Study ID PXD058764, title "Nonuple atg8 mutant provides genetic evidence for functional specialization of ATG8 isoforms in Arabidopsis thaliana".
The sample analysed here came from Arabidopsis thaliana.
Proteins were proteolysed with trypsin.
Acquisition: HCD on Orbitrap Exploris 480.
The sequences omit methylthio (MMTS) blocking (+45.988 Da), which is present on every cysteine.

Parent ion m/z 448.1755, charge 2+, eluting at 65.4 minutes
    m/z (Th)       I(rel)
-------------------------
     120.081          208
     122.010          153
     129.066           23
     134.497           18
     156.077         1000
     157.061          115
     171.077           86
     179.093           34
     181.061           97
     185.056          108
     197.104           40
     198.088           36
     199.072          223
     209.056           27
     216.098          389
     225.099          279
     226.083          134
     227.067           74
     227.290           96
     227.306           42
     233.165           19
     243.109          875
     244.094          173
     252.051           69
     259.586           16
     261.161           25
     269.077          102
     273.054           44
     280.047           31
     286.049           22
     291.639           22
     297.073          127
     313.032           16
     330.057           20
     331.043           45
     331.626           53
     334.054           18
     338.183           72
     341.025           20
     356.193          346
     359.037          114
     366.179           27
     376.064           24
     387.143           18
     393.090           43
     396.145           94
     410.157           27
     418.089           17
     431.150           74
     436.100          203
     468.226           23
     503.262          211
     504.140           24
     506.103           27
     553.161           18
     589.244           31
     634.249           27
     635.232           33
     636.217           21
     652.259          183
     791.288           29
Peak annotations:
y1 +H: 156.077
y2 +S: 243.109
y3 +L: 356.193
y4 +F: 503.262
y5 +C: 652.259
b2 +NE: 244.094
b3 +C: 393.090
y2-H2O: 225.099
y3-H2O: 338.183
y5-H2O: 634.249
b2-H2O: 226.083
b2-NH3: 227.067
b3-NH3: 376.064
b5-H2O: 635.232
b5-NH3: 636.217
a2: 216.098
int(FL-CO): 233.165
int(FL): 261.161
int(CF-CO): 269.077
int(CF): 297.073
int(CFL): 410.157
F immonium: 120.081
ID: NECFLSH
Assignment confidence: 0.98
Modified residues: only the fixed ones | Molecular formula: C37H54N10O12S2 | Theoretical neutral mass: 894.3364 Da | Error: +0.0 ppm | Share of listed intensity explained: 67% | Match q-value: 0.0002 | Protein match: Albumin (ALB, P02769) | Taxon: Bos taurus